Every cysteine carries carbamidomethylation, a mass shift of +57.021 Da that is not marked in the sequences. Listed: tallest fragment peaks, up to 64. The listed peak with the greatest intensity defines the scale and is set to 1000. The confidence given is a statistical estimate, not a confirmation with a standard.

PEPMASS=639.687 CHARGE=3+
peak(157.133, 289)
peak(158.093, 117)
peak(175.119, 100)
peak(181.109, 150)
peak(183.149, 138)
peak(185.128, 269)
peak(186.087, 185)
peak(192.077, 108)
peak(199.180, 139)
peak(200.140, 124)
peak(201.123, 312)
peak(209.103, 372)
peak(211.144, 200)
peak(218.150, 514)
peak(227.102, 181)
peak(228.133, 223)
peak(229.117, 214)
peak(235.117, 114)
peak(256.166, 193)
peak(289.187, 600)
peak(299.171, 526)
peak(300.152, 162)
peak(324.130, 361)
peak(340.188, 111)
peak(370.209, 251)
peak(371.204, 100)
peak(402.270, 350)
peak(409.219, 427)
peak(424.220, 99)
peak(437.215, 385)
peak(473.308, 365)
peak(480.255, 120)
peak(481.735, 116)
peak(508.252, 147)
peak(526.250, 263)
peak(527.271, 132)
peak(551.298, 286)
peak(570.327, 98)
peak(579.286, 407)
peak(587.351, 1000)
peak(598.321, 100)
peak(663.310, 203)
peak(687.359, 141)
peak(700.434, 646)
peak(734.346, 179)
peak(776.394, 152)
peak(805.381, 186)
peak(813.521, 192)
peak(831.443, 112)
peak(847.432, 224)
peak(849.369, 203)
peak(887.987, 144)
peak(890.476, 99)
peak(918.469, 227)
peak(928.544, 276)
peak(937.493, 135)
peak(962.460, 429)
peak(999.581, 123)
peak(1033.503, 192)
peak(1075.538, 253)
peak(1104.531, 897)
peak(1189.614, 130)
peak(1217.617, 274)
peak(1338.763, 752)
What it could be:
- AALDAHPELADLLNALAAK [99%]
Monoisotopic mass: 1916.0367 Da; Share of listed intensity explained: 74%; Cleavages seen: 13 of 18; Observed mass: 1916.039 Da
Ions assigned:
ion	m/z
int AL-28	157.133
int NA-28	158.093
int AH-28	181.109
int AL	185.128
int NA	186.087
y2-18	200.140
y2-17	201.123
int AH	209.103
y2	218.150
int PE	227.102
int LN	228.133
int LD	229.117
int HP	235.117
b3	256.166
y3	289.187
int LNA	299.171
int ALD	300.152
int DAH	324.130
int PEL	340.188
int NALA	370.209
y4	402.270
b5-18	424.220
int LDAH	437.215
y5	473.308
int PELAD	526.250
y6-17	570.327
b6	579.286
y6	587.351
y7	700.434
b8	805.381
y8	813.521
y16(2+)	831.443
y17(2+)	887.987
a9	890.476
b9	918.469
y9	928.544
y10	999.581
b11	1104.531
a12	1189.614
b12	1217.617
y13	1338.763

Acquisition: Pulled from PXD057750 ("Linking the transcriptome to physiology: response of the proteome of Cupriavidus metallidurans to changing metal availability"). Sample source (organism): Cupriavidus metallidurans CH34. Conditions of this sample: medium: Tris-buffered mineral salt medium with sodium gluconate. Digested with trypsin. These are HCD spectra acquired on Orbitrap Exploris 480.